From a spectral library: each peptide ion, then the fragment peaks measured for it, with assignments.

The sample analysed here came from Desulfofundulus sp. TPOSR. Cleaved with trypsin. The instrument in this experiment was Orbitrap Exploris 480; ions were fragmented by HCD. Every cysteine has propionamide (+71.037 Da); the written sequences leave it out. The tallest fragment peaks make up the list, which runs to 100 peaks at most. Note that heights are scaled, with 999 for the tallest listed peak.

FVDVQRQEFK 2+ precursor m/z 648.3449
<pre>
104.089,78
110.072,189
120.081,620 "imm F"
129.103,757 "y1-H2O"
130.087,218 "y1-NH3"
136.077,123
147.114,157 "y1"
175.120,193
219.150,605 "a2"
242.188,160
247.146,229 "b2"
294.183,391 "y2"
362.172,217 "b3"
387.195,97
434.229,252
436.240,267
448.173,93
457.255,144
467.760,188 "y7²⁺"
503.556,99
525.276,194 "y8²⁺"
566.295,87 "y9-NH3²⁺"
574.811,237 "y9²⁺"
580.313,122
628.371,207
630.317,111
639.827,212 "p-NH3²⁺"
667.391,999
681.865,212
766.455,199
924.530,211
934.514,167 "y7"
1002.507,390 "b8"
1032.516,189 "y8-NH3"
1049.545,815 "y8"
1053.586,415
1054.576,350
1149.581,187 "b9"
</pre>
Posterior probability: 99%

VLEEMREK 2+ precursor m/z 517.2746
<pre>
102.056,36 "imm E"
110.072,202
115.088,37
129.103,999 "y1-H2O"
130.087,118 "y1-NH3"
141.067,137
147.113,200 "y1"
159.077,114
175.121,47
183.115,45
185.166,513 "a2"
185.184,39
187.073,86
187.146,56
200.140,116
204.137,68
213.161,203 "b2"
215.142,47
231.127,77
240.137,44
243.136,45
258.148,100 "y2-H2O"
266.164,91
274.191,67
276.159,78 "y2"
297.675,64
301.190,70
302.192,76
303.195,108
305.185,59
319.191,34
343.201,34
346.185,65
354.221,50
366.222,34
375.230,72
388.730,72
393.725,32
397.240,122
402.197,68
402.726,33
411.249,130
432.264,86
433.280,39
438.272,38
445.270,37
451.589,162
453.786,91
456.290,40
467.733,332
468.240,134
488.617,40
494.294,71
499.319,32
502.307,38
503.326,89
507.786,57
508.276,75
509.256,32
511.969,52
512.294,58
525.303,74
539.309,34
548.305,35
563.300,163 "y4"
594.346,64
603.837,90
608.352,150
612.838,51
618.350,266
622.338,43
624.347,68
638.882,37
647.384,56
667.886,76
672.852,47
674.334,32 "y5-H2O"
675.301,47
676.884,574
681.851,126
692.342,285 "y5"
693.319,74
703.407,75
708.384,42
730.373,43
731.435,207
735.428,40
739.372,155
740.926,44
775.477,60
803.389,69
804.383,46
818.492,35
821.384,934 "y6"
850.466,67
934.470,268 "y7"
935.494,86
978.551,34
1049.587,31
1069.606,48
</pre>
Posterior probability: 99%

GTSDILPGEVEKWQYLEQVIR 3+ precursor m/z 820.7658
<pre>
113.072,80
120.082,81
129.103,158
131.083,108 "a2"
159.079,58 "b2"
163.900,52
175.120,66 "y1"
185.165,47
221.129,52
284.125,56 "internal-PGE"
316.157,84
361.138,156 "b4"
383.194,60 "internal-PGEV"
428.215,49
438.201,61
446.228,81 "a5"
456.215,103 "b5-H2O"
474.224,212 "b5"
512.239,57 "internal-PGEVE"
569.298,105 "b6-H2O"
626.006,71
630.441,48
640.333,96 "internal-PGEVEK"
644.373,68 "y5"
645.388,52
757.458,106 "y6"
826.403,54
888.992,55
894.471,64
914.425,58
920.523,119 "y7"
921.515,72
929.492,111
937.499,999 "y15²⁺"
994.024,264 "y16²⁺"
1048.584,107 "y8"
1096.865,57
1152.106,86
1234.667,158 "y9"
1235.675,180 "y9 iso1"
1323.481,52
1362.747,92 "y10"
1478.076,55
1975.311,69
2293.159,54
2470.146,57
</pre>
Posterior probability: 99%